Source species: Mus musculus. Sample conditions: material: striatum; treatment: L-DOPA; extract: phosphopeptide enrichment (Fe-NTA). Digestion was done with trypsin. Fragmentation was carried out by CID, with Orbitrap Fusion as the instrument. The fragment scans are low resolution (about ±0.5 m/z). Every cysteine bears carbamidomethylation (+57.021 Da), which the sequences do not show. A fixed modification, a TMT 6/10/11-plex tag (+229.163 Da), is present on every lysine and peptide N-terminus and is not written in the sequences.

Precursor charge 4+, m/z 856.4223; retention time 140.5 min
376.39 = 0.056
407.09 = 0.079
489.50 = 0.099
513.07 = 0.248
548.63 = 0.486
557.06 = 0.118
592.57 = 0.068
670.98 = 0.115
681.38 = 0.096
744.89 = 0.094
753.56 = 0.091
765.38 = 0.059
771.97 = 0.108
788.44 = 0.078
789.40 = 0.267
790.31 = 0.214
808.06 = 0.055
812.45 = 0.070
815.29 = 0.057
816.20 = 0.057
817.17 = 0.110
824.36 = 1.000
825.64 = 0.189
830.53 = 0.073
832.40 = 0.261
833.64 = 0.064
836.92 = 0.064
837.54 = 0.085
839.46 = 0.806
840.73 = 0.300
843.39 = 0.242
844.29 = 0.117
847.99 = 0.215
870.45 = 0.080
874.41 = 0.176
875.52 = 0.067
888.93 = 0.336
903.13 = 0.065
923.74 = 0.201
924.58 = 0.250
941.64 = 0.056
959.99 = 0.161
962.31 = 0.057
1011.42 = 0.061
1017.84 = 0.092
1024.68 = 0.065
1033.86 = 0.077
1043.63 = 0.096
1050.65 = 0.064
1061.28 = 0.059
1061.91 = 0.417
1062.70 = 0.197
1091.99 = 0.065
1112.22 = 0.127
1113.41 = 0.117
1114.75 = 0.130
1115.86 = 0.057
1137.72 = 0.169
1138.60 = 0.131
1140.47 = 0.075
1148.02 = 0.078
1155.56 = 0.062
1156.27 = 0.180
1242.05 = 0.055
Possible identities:
1. SPPVAMETASTGM(+15.99)AAVPDALDHSPSS(+79.97)TLK - 30%
2. SPPVAMETASTGM(+15.99)AAVPDALDHSPS(+79.97)STLK - 30%
3. SPPVAMETASTGM(+15.99)AAVPDALDHSPSST(+79.97)LK - 25%
4. SPPVAMETASTGM(+15.99)AAVPDALDHS(+79.97)PSSTLK - 5%
The site of the modification is ambiguous.
Precursor neutral mass: 3421.660 Da
Fragment matches for the first candidate:
376.39 = 0.056 "y1"
407.09 = 0.079 "unknown"
489.50 = 0.099 "y2"
513.07 = 0.248 "unknown"
548.63 = 0.486 "unknown"
557.06 = 0.118 "unknown"
592.57 = 0.068 "unknown"
670.98 = 0.115 "unknown"
681.38 = 0.096 "b5"
744.89 = 0.094 "unknown"
753.56 = 0.091 "unknown"
765.38 = 0.059 "unknown"
771.97 = 0.108 "unknown"
788.44 = 0.078 "unknown"
789.40 = 0.267 "unknown"
790.31 = 0.214 "unknown"
808.06 = 0.055 "unknown"
812.45 = 0.070 "b6"
815.29 = 0.057 "unknown"
816.20 = 0.057 "unknown"
817.17 = 0.110 "unknown"
824.36 = 1.000 "b15++"
825.64 = 0.189 "unknown"
830.53 = 0.073 "unknown"
832.40 = 0.261 "unknown"
833.64 = 0.064 "unknown"
836.92 = 0.064 "unknown"
837.54 = 0.085 "unknown"
839.46 = 0.806 "unknown"
840.73 = 0.300 "unknown"
843.39 = 0.242 "y6-H3PO4"
844.29 = 0.117 "unknown"
847.99 = 0.215 "unknown"
870.45 = 0.080 "unknown"
874.41 = 0.176 "b16++"
875.52 = 0.067 "unknown"
888.93 = 0.336 "y14++"
903.13 = 0.065 "unknown"
923.74 = 0.201 "unknown"
924.58 = 0.250 "unknown"
941.64 = 0.056 "unknown"
959.99 = 0.161 "unknown"
962.31 = 0.057 "unknown"
1011.42 = 0.061 "y7-NH3"
1017.84 = 0.092 "unknown"
1024.68 = 0.065 "unknown"
1033.86 = 0.077 "unknown"
1043.63 = 0.096 "unknown"
1050.65 = 0.064 "unknown"
1061.28 = 0.059 "unknown"
1061.91 = 0.417 "y18++"
1062.70 = 0.197 "unknown"
1091.99 = 0.065 "unknown"
1112.22 = 0.127 "y19++"
1113.41 = 0.117 "unknown"
1114.75 = 0.130 "unknown"
1115.86 = 0.057 "unknown"
1137.72 = 0.169 "unknown"
1138.60 = 0.131 "unknown"
1140.47 = 0.075 "unknown"
1148.02 = 0.078 "unknown"
1155.56 = 0.062 "y20++"
1156.27 = 0.180 "unknown"
1242.05 = 0.055 "unknown"